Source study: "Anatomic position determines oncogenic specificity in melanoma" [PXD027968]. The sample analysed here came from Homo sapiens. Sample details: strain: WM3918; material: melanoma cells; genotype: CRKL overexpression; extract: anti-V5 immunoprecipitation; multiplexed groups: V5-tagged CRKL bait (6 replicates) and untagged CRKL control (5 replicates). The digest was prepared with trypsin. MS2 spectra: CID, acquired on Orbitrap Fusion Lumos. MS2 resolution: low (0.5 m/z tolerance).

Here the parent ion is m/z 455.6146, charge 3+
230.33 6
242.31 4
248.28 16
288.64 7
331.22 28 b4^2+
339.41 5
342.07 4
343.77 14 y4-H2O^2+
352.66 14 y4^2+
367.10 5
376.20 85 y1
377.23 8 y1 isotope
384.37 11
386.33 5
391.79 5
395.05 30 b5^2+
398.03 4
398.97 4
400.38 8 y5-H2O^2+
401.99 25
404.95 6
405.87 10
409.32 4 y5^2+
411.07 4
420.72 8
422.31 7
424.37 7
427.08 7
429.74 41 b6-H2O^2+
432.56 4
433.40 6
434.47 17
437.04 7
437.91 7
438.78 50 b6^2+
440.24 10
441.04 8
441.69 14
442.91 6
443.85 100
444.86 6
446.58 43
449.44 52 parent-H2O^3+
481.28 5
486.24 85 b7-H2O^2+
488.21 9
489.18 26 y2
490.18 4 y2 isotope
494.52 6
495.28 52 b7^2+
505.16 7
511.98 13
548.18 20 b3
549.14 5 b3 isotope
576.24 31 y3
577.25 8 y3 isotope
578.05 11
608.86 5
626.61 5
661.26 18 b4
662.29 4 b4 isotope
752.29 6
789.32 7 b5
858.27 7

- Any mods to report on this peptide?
  Yes. Reportable: a TMT 6/10/11-plex tag on the N-terminus and a TMT 6/10/11-plex tag on K8.

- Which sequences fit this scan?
  * [TMT6plex]-NGFIQSLK[TMT6plex] - 99%

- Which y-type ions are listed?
  y1, y2, y3, y4 and y5.

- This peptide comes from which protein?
  Immunoglobulin G-binding protein A (spa, P38507, Staphylococcus aureus), residues 62 to 69.

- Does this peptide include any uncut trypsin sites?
  Zero.

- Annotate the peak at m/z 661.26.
  Ion: b4. m/z: 661.26. Corresponds to the first 4 residues (NGFI), charge 1+.